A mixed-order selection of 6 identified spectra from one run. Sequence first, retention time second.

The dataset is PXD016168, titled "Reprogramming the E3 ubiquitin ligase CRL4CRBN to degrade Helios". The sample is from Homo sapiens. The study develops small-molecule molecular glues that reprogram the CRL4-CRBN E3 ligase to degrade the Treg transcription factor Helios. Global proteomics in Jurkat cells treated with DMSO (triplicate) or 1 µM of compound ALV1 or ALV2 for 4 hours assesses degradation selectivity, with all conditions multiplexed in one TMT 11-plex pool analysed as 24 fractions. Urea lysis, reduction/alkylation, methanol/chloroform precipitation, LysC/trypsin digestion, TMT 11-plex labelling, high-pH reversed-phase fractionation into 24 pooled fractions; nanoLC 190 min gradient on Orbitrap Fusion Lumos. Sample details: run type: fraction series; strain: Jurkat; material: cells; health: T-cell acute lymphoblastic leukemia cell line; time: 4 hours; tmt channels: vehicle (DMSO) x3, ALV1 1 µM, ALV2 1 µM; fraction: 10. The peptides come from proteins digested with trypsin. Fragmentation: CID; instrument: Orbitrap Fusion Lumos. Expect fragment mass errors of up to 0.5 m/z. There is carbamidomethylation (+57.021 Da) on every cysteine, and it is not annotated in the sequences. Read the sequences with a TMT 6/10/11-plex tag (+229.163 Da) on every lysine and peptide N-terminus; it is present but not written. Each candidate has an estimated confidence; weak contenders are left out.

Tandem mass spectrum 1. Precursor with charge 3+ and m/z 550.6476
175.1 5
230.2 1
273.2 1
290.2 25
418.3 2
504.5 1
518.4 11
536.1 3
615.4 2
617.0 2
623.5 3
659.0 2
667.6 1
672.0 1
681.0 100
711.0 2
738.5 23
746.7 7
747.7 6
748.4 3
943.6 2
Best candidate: STPYKPIDDR
ID confidence: near certain, 99%
Ion assignments: 175.1 = y1, 290.2 = y2, 418.3 = b2, 518.4 = y4 or b5²⁺, 615.4 = y5, 623.5 = b7²⁺, 681.0 = b8²⁺, 738.5 = b9²⁺
Recorded at 28.5 min

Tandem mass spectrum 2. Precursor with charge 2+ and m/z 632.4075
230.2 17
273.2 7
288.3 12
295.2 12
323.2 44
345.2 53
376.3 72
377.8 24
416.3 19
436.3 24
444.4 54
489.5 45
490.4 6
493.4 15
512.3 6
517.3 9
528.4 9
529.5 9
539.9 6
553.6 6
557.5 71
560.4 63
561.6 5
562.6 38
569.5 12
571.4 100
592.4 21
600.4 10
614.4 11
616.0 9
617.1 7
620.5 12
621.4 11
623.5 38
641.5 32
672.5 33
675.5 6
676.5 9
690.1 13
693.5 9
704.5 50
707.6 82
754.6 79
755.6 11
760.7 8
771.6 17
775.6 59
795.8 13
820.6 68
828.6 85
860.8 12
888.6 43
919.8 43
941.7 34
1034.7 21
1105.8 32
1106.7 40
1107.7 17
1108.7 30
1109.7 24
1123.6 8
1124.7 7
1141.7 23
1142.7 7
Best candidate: DVLFAIK
ID confidence: near certain, 99%
Ion assignments: 345.2 = b1, 376.3 = y1, 416.3 = a2, 444.4 = b2, 489.5 = y2, 490.4 = y2 13C, 557.5 = b3, 560.4 = y3, 561.6 = y3 13C, 623.5 = precursor-H2O²⁺, 676.5 = a4, 704.5 = b4, 707.6 = y4, 775.6 = b5, 820.6 = y5, 888.6 = b6, 919.8 = y6
Recorded at 149.7 min

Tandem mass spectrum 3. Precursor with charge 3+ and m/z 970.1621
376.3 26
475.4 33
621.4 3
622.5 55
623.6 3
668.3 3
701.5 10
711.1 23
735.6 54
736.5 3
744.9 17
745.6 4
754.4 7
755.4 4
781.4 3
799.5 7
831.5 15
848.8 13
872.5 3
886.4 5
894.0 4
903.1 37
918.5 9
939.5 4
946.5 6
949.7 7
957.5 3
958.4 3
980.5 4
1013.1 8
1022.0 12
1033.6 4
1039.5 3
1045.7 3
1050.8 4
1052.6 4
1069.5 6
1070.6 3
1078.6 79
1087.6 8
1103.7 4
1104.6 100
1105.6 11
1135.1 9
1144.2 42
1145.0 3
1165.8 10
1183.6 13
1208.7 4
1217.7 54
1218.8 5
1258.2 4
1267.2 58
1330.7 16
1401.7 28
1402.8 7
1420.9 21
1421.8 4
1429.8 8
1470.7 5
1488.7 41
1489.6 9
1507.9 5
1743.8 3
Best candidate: EEEDVSGEPEASPSADTTILFVK
ID confidence: near certain, 99%
Ion assignments: 376.3 = y1, 475.4 = y2, 622.5 = y3, 623.6 = y3 13C, 701.5 = b11²⁺, 711.1 = y11²⁺, 735.6 = y4, 736.5 = y4 13C, 744.9 = b12²⁺, 745.6 = y12-H2O²⁺, 754.4 = y12²⁺, 831.5 = b5, 848.8 = y5, 872.5 = b15²⁺, 894.0 = y15-H2O²⁺, 903.1 = y15²⁺, 918.5 = b6, 949.7 = y6, 957.5 = b7-H2O, 980.5 = b17²⁺, 1022.0 = b18-H2O²⁺, 1039.5 = y18²⁺, 1050.8 = y7, 1078.6 = b19-H2O²⁺, 1087.6 = b19²⁺, 1104.6 = b8, 1105.6 = b8 13C, 1135.1 = b20-H2O²⁺, 1144.2 = b20²⁺, 1165.8 = y8, 1183.6 = b9-H2O, 1208.7 = b21-H2O²⁺, 1217.7 = b21²⁺, 1258.2 = b22-H2O²⁺, 1267.2 = b22²⁺, 1330.7 = b10, 1401.7 = b11, 1402.8 = b11 13C, 1420.9 = y11, 1421.8 = y11 13C, 1470.7 = b12-H2O, 1488.7 = b12, 1489.6 = b12 13C, 1507.9 = y12, 1743.8 = b15
Recorded at 155.4 min

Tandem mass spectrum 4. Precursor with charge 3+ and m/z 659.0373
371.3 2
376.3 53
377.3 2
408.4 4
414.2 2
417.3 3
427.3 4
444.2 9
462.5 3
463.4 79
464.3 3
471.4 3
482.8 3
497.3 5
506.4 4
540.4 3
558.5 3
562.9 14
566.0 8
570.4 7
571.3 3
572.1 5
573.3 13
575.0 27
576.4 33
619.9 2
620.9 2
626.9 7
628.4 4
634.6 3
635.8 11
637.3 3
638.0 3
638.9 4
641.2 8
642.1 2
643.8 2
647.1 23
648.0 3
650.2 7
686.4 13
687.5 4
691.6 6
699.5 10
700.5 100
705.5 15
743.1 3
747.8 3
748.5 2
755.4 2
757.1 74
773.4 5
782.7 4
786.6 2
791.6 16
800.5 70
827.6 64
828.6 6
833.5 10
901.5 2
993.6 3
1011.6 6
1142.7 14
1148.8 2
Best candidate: LQVEQPSMQELSK
ID confidence: near certain, 99%
Ion assignments: 376.3 = y1, 377.3 = y1 13C, 417.3 = y5²⁺, 463.4 = y2, 464.3 = y2 13C, 471.4 = b2, 482.8 = y6²⁺, 506.4 = b7²⁺, 558.5 = y3-H2O, 562.9 = b8-H2O²⁺, 566.0 = y8-H2O²⁺, 570.4 = b3, 571.3 = b3 13C, 575.0 = y8²⁺, 576.4 = y3, 635.8 = b9²⁺, 638.9 = y9²⁺, 699.5 = b4, 700.5 = b10²⁺, 705.5 = y4, 757.1 = b11²⁺, 791.6 = b12-H2O²⁺, 800.5 = b12²⁺, 827.6 = b5, 828.6 = b5 13C, 833.5 = y5, 993.6 = b7-H2O, 1011.6 = b7, 1142.7 = b8, 1148.8 = y8
Recorded at 110.1 min

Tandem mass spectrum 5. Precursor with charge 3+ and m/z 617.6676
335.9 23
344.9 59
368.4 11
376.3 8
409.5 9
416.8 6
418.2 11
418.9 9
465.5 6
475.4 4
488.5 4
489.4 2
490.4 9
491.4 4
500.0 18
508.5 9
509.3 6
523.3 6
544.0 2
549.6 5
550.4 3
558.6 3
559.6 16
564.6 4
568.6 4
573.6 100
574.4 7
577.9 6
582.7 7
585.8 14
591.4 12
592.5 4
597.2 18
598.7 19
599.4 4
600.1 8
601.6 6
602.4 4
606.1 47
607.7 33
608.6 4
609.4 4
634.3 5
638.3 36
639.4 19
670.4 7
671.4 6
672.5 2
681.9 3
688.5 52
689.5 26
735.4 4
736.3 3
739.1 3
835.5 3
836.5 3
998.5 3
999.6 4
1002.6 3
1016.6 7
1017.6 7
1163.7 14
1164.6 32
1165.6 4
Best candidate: NMYPPPSFPTNK
ID confidence: near certain, 99%
Ion assignments: 344.9 = y4²⁺, 368.4 = b4²⁺, 376.3 = y1, 418.2 = y5²⁺, 475.4 = b2, 490.4 = y2, 500.0 = b7-H2O²⁺, 573.6 = b8-H2O²⁺, 574.4 = y3-NH3, 591.4 = y3, 592.5 = y3 13C, 607.7 = y9²⁺, 638.3 = b3, 639.4 = b3 13C, 670.4 = y4-H2O, 688.5 = y4, 689.5 = y4 13C, 735.4 = b4, 835.5 = y5, 998.5 = b7-H2O, 1016.6 = b7, 1163.7 = b8
Recorded at 102.7 min

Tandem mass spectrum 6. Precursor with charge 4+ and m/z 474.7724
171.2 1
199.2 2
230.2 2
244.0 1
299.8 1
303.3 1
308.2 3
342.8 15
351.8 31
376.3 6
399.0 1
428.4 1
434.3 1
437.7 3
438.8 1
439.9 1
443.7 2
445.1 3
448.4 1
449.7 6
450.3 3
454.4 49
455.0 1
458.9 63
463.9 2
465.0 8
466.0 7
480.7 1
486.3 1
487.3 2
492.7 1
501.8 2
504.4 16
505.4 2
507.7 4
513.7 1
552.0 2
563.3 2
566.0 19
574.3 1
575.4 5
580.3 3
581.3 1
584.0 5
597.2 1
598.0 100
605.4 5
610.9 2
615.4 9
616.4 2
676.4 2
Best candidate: WM[+15.9949]LAGRPHPTQK
ID confidence: near certain, 99%
Ion assignments: 342.8 = y4-H2O²⁺, 351.8 = y4²⁺, 376.3 = y1, 487.3 = y2-NH3, 504.4 = y2, 505.4 = y2 13C, 575.4 = y8²⁺, 598.0 = b8²⁺, 605.4 = y3, 610.9 = y9²⁺
Recorded at 36.7 min